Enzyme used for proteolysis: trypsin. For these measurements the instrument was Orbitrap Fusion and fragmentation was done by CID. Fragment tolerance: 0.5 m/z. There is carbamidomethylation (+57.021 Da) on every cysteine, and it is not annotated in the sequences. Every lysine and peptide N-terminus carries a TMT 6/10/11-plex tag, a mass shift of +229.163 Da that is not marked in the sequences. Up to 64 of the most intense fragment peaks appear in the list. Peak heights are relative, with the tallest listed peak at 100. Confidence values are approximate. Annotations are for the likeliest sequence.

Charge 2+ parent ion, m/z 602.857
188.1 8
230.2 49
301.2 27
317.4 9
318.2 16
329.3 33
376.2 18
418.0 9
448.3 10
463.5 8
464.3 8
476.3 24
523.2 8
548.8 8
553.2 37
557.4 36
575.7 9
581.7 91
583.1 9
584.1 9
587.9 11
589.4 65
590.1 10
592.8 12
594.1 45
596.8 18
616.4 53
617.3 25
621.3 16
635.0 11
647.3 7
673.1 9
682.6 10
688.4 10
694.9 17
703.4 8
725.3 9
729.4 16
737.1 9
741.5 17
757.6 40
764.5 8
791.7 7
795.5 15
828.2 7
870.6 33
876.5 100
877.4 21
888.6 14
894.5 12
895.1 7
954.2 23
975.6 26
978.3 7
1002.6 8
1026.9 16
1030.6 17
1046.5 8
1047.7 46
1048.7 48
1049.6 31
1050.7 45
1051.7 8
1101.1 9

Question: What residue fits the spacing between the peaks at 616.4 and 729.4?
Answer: The gap equals 113.0 and corresponds to leucine or isoleucine (L/I), which has a residue mass of 113.1.

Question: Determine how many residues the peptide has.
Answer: Length: 8 residues.

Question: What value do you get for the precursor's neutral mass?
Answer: M = (m/z − 1.00728) × 2 = 1203.699 Da.

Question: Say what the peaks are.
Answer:
  318.2 y(2)-NH3
  329.3 b(1)
  448.3 y(3) or a(2)
  476.3 b(2)
  589.4 b(3)
  594.1 p-H2O++
  616.4 y(5)
  617.3 y(5) 13C
  729.4 y(6)
  757.6 b(5)
  870.6 b(6)
  876.5 y(7)
  877.4 y(7) 13C
  1002.6 a(7)
  1030.6 b(7)

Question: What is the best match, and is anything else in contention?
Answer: VFLPALCR
How sure: almost certain

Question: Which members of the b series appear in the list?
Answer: b1, b2, b3, b5, b6 and b7.

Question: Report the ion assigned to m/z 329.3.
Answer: The identity of the m/z 329.3 peak is b(1): the first residue (V), charge 1+.